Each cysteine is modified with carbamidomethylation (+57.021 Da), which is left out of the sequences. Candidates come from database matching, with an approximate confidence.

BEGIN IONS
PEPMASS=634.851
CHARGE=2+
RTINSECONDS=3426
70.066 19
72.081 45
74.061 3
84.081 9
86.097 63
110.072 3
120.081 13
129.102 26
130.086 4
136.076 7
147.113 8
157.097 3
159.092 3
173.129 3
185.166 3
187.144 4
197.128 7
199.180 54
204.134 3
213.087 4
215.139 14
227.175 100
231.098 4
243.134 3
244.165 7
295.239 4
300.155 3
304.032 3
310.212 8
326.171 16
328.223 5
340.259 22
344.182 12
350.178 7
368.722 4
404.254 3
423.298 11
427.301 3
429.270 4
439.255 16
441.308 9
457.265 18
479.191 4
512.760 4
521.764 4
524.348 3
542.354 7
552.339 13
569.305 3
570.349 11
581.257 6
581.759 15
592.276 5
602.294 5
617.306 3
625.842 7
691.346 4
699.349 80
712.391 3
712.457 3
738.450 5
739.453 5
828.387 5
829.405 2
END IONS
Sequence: ILLTEPPM(+15.99)NPK
ID confidence: confident, 99%
Molecular formula: C57H97N13O17S; Matched intensity: 76%; Backbone bonds with an ion: 7 of 10; Source protein: Actin binding protein (CNAG_04196, J9VRR4); Taxon: Cryptococcus neoformans; Neutral mass: 1267.687 Da; Stretches of unproven order: P7-N9
Explained peaks: immonium P 70.07, immonium T 74.06, immonium K-17 84.08, immonium L/I 86.10, y1-18 129.10, y1-17 130.09, y1 147.11, internal-LT-28 187.14, internal-LT-18 197.13, a2 199.18, internal-TE-18 213.09, internal-LT 215.14, b2 227.18, internal-TE 231.10, y2 244.17, internal-LLT-18 310.21, internal-LTE-18 326.17, internal-LLT 328.22, b3 340.26, internal-LTE 344.18, y6^2 350.18, b4-18 423.30, b4 441.31, internal-LLTE 457.27, y9-18^2 512.76, y9^2 521.76, a5 542.35, b5-18 552.34, y10-18^2 569.31, b5 570.35, y5 602.29, precursor-18^2 625.84, y6 699.35, y7 828.39

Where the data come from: Species of origin: Cryptococcus neoformans VNI. The sample: strain: clinical isolate 2807 (VNI); material: cytoplasmic protein extract of yeast cells; medium: minimal medium. enzyme=trypsin. MS/MS acquired on Q Exactive HF.